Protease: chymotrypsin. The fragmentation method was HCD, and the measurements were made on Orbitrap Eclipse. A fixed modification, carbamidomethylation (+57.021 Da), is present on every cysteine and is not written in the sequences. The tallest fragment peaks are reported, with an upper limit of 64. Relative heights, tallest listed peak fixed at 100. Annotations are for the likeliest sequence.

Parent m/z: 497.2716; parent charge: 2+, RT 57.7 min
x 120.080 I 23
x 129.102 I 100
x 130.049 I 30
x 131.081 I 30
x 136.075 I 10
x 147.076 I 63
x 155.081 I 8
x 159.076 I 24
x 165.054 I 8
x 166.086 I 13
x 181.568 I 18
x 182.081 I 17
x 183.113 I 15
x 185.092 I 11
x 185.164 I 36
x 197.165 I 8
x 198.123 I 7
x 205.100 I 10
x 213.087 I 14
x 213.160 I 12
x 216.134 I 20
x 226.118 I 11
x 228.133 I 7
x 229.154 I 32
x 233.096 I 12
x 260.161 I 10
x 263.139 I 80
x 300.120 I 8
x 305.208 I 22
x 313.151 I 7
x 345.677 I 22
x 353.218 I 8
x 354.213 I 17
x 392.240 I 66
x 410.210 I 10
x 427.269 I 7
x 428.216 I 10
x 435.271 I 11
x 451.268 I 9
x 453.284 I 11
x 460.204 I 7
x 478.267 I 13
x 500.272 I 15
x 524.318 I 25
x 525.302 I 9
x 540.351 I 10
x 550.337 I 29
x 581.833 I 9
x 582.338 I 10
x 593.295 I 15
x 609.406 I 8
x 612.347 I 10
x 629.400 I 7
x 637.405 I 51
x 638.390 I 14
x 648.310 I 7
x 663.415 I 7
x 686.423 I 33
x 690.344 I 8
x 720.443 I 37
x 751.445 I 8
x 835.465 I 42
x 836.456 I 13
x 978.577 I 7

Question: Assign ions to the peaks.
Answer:
131.081: a2
136.075: immonium Y
159.076: b2
182.081: y1
451.268: y3
550.337: y4
663.415: y5
720.443: y6
835.465: y7

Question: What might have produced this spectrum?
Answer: SADGIVRIY
Estimated confidence: 0.99

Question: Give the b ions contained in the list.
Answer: b2.